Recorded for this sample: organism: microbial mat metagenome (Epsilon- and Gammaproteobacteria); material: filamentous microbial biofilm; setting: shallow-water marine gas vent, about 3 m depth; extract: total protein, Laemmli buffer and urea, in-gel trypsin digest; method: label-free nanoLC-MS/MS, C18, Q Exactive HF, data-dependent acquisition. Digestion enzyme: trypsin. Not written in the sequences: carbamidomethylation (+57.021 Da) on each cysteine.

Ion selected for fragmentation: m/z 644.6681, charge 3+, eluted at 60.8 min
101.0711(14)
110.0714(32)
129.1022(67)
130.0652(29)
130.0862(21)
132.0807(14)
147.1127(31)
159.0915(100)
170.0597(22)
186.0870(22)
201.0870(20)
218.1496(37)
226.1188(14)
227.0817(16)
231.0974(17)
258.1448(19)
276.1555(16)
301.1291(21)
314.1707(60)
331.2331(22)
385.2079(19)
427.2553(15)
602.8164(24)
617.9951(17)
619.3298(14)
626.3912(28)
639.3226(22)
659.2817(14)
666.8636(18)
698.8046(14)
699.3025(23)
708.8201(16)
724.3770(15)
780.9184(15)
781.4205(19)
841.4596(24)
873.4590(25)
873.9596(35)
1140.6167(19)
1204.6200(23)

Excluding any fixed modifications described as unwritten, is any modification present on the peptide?
Yes, the peptide carries oxidation on M10.

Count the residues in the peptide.
16 residues in total.

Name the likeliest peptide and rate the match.
1. WGQLDKPVNM(ox)KETIEK - confident

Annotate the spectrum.
imm. Q (101.0711), y1-H2O (129.1022), y1-NH3 (130.0862), y1 (147.1127), imm. W (159.0915), y2-H2O (258.1448), y2 (276.1555), y10^2+ (602.8164), y5 (619.3298), y11^2+ (666.8636), y12^2+ (724.3770), y13^2+ (780.9184), y13^2+ 13C (781.4205), y15-CH4SO^2+ (841.4596), y15^2+ (873.4590), y15^2+ 13C (873.9596), y10 (1204.6200)

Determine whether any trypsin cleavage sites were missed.
1 missed: after K11.

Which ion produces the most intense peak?
You are looking at imm. W at m/z 159.0915, which corresponds to the immonium ion of tryptophan.

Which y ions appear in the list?
y1, y2, y5, y10, y11, y12, y13 and y15.

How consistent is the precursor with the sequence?
Theory gives m/z 644.6680; the error is then +0.1 ppm.